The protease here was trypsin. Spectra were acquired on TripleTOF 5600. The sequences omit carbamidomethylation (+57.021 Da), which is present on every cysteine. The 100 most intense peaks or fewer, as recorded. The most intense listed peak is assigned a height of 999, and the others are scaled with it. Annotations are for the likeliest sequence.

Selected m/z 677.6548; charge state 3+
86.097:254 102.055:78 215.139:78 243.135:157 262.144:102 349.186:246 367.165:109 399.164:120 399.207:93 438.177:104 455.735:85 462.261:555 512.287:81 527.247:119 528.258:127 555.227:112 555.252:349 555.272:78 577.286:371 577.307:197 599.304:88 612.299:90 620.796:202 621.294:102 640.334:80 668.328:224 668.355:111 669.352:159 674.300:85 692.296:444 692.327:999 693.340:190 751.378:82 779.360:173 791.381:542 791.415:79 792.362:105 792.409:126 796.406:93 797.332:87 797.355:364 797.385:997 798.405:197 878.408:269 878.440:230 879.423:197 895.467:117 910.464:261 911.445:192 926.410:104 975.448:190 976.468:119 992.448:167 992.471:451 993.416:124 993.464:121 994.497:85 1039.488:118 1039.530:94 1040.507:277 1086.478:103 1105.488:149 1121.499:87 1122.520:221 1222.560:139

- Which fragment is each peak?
  692.327 y(6) | 797.385 b(8) | 462.261 y(4) | 791.381 y(7) | 992.471 y(9) | 577.286 y(5) | 555.252 b(6) | 878.408 y(8) | 910.464 b(9) | 86.097 imm(L/I) | 349.186 y(3) | 668.328 b(7) | 620.796 b(12)(2+) | 975.448 y(9)-NH3 | 779.360 b(8)-H2O | 243.135 int(LE) | 1222.560 b(12)-H2O | 399.164 b(4) | 1039.488 b(10) | 438.177 b(5)-H2O | 621.294 b(12)(2+) 13C | 1121.499 y(10) | 674.300 y(6)-H2O | 455.735 b(9)(2+) | 102.055 imm(E) | 215.139 int(LE-CO)

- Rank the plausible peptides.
  SSHSGVLEIENSVDDLSSR
Certainty: firm

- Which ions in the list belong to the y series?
  y3, y4, y5, y6, y7, y8, y9 and y10.

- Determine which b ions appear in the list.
  b4, b6, b7, b8, b9, b10 and b12.

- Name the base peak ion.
  The peak at m/z 692.327 is y(6): the last 6 residues (DDLSSR), charge 1+.